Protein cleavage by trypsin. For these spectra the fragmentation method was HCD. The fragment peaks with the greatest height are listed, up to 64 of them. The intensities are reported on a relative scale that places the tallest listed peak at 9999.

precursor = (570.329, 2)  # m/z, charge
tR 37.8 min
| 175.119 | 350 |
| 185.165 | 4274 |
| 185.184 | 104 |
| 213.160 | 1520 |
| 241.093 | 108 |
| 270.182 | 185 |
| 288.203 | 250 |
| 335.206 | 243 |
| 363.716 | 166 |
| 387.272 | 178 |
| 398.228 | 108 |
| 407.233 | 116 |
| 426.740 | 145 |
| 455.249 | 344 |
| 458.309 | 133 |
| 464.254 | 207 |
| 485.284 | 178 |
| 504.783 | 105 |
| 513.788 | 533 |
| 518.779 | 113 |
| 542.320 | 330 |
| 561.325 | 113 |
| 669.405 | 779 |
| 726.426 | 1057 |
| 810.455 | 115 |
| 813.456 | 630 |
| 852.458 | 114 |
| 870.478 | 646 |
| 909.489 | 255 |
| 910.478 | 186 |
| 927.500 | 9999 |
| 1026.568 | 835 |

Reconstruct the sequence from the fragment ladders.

The precursor has m/z 570.329 and charge 2+, which gives a neutral mass of 1138.643 Da.

y ions read from the C-terminal end; the starting point is water plus a proton (19.018):
y1 175.119: +156.101 = R
y2 288.203: +113.084 = L/I
y3 387.272: +99.069 = V
y4 458.309: +71.037 = A
y6 669.405: +211.096 = a gap that fits N + P (order open)
y7 726.426: +57.021 = G
y8 813.456: +87.030 = S
y9 870.478: +57.022 = G
y10 927.500: +57.022 = G
y11 1026.568: +99.068 = V
Whole peptide (MH+) minus the last y ion: 113.08 = L/I

b series read N-terminus first; origin at a proton (1.007):
b2 213.160: +212.153 = a gap that fits L/I + V (order open)
b3 270.182: +57.022 = G
b(n) 852.458: +582.276 = a gap that this step does not resolve
From the last b ion to the whole peptide (MH+ - H2O): 269.18 = a gap that fits L/I + R (order open)

These singly charged ions give only part of the sequence: LVGGSG<211.096>AVLR. L = Leu or Ile.

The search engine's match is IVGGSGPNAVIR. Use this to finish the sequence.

PN weighs 211.096, for the gap of 211.096.
The peptide's calculated mass is 1138.646 Da.

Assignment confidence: 99%
Assigned peaks: y1 = 175.119; a2 = 185.165; b2 = 213.160; b3 = 270.182; y2 = 288.203; y6 2+ = 335.206; y7 2+ = 363.716; y3 = 387.272; y8-H2O 2+ = 398.228; y8 2+ = 407.233; y9-H2O 2+ = 426.740; y10-H2O 2+ = 455.249; y4 = 458.309; y10 2+ = 464.254; y11-H2O 2+ = 504.783; y11 2+ = 513.788; precursor-H2O 2+ = 561.325; y6 = 669.405; y7 = 726.426; y8 = 813.456; b10 = 852.458; y9 = 870.478; y10-H2O = 909.489; y10-NH3 = 910.478; y10 = 927.500; y11 = 1026.568